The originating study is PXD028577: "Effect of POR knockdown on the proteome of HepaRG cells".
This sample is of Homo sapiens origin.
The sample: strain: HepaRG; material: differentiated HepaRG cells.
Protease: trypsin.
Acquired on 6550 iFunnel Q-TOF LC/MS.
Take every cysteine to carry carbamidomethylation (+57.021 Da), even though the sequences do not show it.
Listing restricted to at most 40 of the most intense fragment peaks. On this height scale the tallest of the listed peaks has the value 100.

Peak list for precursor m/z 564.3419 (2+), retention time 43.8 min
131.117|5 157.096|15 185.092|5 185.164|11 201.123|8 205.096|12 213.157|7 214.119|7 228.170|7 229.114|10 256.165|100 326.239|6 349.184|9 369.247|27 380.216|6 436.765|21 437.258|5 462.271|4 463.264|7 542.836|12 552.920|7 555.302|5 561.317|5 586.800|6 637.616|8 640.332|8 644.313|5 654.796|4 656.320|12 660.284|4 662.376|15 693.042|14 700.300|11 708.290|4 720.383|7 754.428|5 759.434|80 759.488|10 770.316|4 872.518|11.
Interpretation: [Carbamyl]-LVLPSLISSR (85%); else something unlisted (15%)
PTMs: carbamylation on the N-terminus | Molecular formula: C50H90N14O15 | Theoretical neutral mass: 1126.6710 Da | Error: -1.6 ppm | Intensity explained: 61% | Taxon: Homo sapiens
Explained peaks: 256.165 -> b2 | 759.434 -> y7 | 369.247 -> b3 | 436.765 -> y8++ | 662.376 -> y6 | 157.096 -> b1 | 872.518 -> y8 | 349.184 -> y3 | 201.123 -> internal SL | 228.170 -> a2 | 380.216 -> y7++ | 185.092 -> internal PS | 462.271 -> y4